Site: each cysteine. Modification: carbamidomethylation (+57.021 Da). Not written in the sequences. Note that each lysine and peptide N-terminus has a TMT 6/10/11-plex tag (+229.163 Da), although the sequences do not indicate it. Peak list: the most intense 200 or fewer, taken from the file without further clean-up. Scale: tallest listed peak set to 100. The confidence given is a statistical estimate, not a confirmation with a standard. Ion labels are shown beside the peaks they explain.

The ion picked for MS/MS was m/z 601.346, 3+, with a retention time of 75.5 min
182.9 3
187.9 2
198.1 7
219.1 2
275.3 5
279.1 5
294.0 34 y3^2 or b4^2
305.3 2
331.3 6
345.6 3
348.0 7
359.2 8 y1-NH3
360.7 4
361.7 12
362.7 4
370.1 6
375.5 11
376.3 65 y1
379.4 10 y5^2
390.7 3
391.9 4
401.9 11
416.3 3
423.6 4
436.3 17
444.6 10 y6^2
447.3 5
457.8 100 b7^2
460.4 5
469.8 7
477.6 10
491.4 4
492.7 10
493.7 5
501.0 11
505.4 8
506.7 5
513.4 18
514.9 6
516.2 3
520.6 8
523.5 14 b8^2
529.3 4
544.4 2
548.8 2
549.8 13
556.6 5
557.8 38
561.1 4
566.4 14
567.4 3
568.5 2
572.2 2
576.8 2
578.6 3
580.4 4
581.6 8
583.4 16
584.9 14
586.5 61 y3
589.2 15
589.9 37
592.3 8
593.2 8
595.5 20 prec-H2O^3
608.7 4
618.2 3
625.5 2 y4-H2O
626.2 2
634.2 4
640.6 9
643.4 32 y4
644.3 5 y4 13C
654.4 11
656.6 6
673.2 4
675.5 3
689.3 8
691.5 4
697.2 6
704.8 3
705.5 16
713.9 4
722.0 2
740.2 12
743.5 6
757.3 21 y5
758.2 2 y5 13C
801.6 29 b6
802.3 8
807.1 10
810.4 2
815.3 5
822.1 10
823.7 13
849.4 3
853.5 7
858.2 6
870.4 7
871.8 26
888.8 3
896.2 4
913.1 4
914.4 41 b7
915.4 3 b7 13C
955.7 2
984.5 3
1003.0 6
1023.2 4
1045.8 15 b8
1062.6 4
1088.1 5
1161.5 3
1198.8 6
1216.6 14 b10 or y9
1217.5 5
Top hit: GDALSQLMNGPIK
P(correct): 99%
Mods: only the fixed ones; Molecular formula: C73[13C]8H138N18[15N]2O23S; Explained intensity: 41%; Bonds covered: 6 of 12; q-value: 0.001; Measured neutral mass: 1801.016 Da; Residues whose order the peaks leave open: G1-Q6, P11-I12

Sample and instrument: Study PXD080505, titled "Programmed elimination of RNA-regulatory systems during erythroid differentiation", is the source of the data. The study's record names Homo sapiens and Mus musculus. Sample details: material: sorted blood reticulocytes; method: TMT multiplexed, SPS-MS3 with FAIMS; fraction: BPRP fraction 04. Digest: trypsin. Fragment ions were generated by CID. Expect fragment mass errors of up to 0.5 m/z.